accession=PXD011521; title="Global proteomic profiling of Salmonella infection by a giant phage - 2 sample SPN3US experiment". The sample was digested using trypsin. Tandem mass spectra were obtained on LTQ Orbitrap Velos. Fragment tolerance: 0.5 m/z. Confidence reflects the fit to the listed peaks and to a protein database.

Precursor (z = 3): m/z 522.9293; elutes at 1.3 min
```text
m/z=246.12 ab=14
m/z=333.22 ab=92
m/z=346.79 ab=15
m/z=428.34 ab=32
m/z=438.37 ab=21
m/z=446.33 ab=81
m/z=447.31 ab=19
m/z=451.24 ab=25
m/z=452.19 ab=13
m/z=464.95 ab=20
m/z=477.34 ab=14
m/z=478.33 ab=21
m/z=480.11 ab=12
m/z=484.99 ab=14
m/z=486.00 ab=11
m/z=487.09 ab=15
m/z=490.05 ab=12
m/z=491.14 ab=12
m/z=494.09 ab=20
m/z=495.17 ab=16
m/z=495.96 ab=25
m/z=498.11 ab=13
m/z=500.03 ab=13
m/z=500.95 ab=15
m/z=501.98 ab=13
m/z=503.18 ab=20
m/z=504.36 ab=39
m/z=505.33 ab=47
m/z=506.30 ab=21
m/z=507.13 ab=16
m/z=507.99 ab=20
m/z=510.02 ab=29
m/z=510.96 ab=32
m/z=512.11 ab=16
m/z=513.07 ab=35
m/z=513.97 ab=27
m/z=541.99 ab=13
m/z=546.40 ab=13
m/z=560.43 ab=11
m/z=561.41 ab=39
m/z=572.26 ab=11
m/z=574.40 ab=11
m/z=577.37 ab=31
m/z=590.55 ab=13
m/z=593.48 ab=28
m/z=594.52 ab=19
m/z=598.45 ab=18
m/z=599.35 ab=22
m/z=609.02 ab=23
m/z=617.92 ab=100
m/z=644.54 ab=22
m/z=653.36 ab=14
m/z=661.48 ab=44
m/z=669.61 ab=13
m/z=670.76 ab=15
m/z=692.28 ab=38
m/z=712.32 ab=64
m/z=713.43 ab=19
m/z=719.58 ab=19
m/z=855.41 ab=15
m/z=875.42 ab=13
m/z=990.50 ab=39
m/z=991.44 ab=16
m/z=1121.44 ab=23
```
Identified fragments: 246.12 is y2, 333.22 is y3, 346.79 is y6^2, 428.34 is y7^2, 438.37 is b7^2, 446.33 is y4, 447.31 is y4 isotope, 484.99 is y8^2, 495.96 is b8^2, 561.41 is b9^2, 577.37 is y5, 599.35 is b5, 609.02 is b10-18^2, 617.92 is b10^2, 661.48 is b11^2, 670.76 is y11^2, 692.28 is y6, 712.32 is b6, 713.43 is b6 isotope, 855.41 is y7, 875.42 is b7, 990.50 is b8, 991.44 is b8 isotope, 1121.44 is b9
Assignment: IIDQELYDMLSAR - confident
Error: -6.3 ppm | Cleavages seen: 8 of 12 | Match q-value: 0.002 | Precursor neutral mass: 1565.766 Da | Stretches of unproven order: D3-E5, A12-R13